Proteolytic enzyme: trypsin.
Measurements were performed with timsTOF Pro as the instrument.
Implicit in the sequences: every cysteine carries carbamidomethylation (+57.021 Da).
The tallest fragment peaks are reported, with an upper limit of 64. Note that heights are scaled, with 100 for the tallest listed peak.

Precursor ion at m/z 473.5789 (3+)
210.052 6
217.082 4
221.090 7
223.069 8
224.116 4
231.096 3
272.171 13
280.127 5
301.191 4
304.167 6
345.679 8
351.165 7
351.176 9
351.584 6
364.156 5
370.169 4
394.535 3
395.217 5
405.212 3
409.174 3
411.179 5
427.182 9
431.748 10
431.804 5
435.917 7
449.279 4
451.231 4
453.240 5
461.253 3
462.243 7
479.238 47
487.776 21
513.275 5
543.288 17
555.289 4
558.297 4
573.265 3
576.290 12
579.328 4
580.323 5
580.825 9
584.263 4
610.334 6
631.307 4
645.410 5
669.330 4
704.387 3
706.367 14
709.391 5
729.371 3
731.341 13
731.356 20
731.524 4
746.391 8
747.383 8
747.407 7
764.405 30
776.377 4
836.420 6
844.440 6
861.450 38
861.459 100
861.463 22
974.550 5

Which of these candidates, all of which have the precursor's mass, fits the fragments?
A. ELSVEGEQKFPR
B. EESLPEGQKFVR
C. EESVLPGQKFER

The answer is C. How many b and y ions match? 2 for A, 1 for B and 9 for C.

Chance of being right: 99%
Marked peaks:
- y2, 304.17
- y3, 451.23
- y4, 579.33
- y6, 764.41
- y7, 861.46
- y8, 974.55
- y8++, 487.78
- y10++, 580.83
- b10++, 558.30
- y5-NH3++, 345.68
- y6-H2O, 746.39
- y6-NH3, 747.38
- y7-NH3, 844.44
- b4-H2O, 427.18
- a2, 231.10
- int(KFE), 405.21
- int(GQKF), 461.25
Looks chimeric with: NHVQPIGMGVDPR (3+, m/z 473.91): y2 272.17, b3 351.18, b4 479.24, y5 543.29, b5 576.29, y7 731.36